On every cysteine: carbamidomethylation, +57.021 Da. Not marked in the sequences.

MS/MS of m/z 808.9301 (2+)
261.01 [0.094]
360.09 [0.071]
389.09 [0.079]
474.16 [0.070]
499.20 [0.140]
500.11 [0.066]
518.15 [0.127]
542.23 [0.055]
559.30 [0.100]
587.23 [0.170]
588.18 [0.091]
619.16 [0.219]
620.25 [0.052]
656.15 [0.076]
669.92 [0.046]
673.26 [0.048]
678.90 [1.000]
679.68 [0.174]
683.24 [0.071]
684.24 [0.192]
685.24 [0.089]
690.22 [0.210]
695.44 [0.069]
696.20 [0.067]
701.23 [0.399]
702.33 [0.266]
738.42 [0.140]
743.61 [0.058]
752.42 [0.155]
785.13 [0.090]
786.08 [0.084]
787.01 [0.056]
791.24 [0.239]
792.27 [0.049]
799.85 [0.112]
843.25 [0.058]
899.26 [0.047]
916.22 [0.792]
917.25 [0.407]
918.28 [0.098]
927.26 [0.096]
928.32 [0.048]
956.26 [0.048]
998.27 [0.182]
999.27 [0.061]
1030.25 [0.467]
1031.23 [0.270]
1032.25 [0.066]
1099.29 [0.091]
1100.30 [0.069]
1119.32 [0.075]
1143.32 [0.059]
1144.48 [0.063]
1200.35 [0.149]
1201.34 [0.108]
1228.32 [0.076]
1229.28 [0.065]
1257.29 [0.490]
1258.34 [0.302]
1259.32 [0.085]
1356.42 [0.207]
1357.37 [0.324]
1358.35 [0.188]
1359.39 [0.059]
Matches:
#1 IFVGGLNPEATEEKI - confident, 99%
Modified residues: none
Formula: C73H117N17O24
Error: -0.1 ppm
Explained intensity: 75%
Bonds covered: 12 of 14
From protein: Heterogeneous nuclear ribonucleoprotein A/B (Hnrnpab, Q99020)
Neutral mass: 1615.846 Da
Stretches of unproven order: P8-E9, K14-I15
Identified fragments: {"261.01": "b2", "360.09": "b3", "474.16": "b5", "518.15": "y4", "559.30": "a6", "587.23": "b6", "619.16": "y5", "620.25": "y5 13C", "678.90": "y13^2", "683.24": "b7-H2O", "684.24": "b7-NH3", "685.24": "b7-NH3 13C", "690.22": "y6", "701.23": "b7", "752.42": "y14^2", "799.85": "precursor-H2O^2", "916.22": "y8", "917.25": "y8 13C", "927.26": "b9", "928.32": "b9 13C", "998.27": "b10", "999.27": "b10 13C", "1030.25": "y9", "1031.23": "y9 13C", "1099.29": "b11", "1100.30": "b11 13C", "1143.32": "y10", "1200.35": "y11", "1201.34": "y11 13C", "1228.32": "b12", "1229.28": "b12 13C", "1257.29": "y12", "1258.34": "y12 13C", "1356.42": "y13", "1357.37": "b13", "1358.35": "b13 13C"}

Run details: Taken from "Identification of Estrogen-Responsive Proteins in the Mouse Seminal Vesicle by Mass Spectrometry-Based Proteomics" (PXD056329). Sample species: Mus musculus. The peptides result from digestion with trypsin. Instrument = LTQ Orbitrap Velos. The fragment scans are low resolution (about ±0.5 m/z).